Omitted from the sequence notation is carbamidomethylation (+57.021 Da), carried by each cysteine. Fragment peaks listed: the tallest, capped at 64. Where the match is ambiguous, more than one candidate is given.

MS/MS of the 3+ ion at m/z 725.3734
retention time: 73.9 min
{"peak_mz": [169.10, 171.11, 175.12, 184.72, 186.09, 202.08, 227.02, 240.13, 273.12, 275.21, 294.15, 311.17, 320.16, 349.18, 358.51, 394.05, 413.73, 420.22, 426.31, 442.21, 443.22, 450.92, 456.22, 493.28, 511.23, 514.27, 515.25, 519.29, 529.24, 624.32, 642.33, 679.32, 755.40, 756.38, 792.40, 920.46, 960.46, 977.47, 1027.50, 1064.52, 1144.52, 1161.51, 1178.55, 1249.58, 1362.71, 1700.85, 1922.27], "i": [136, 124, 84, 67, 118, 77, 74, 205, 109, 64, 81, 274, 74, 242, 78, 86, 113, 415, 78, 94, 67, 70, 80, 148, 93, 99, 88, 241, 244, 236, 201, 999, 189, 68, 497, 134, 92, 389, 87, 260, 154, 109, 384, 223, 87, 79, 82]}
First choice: AVPAAAMSILANSGQICVASSR - 99%
Modifications: only the fixed ones
Monoisotopic mass: 2173.0984 Da
Precursor mass error: +0.0 ppm
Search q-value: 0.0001
Protein: aldehyde dehydrogenase (NAD(+)) (ASPBRDRAFT_33923, A0A1L9U790)
Protein positions: 278-299
Observed mass: 2173.098 Da
Residues whose order the peaks leave open: A1-V2, P3-L10
Explained peaks:
- 175.12: y1 +R
- 349.18: y3 +SS
- 420.22: y4 +A
- 519.29: y5 +V
- 679.32: y6 +C
- 792.40: y7 +I
- 920.46: y8 +Q
- 977.47: y9 +G
- 1064.52: y10 +S
- 1178.55: y11 +N
- 1249.58: y12 +A
- 171.11: b2 +AV
- 960.46: y9-NH3
- 169.10: internal-PA
- 186.09: internal-AN
- 202.08: internal-NS
- 240.13: internal-PAA
- 273.12: internal-ANS
- 311.17: internal-PAAA
- 442.21: internal-PAAAM
- 529.24: internal-PAAAMS

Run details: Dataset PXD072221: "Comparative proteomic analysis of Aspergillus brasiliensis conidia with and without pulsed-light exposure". The biological source of the sample is Aspergillus brasiliensis CBS 101740. Sample details: strain: CBS 101740; material: conidia; treatment: pulsed light; dose: 1.24 J/cm2. Digestion of the proteins employed trypsin. MS instrument: Q Exactive HF.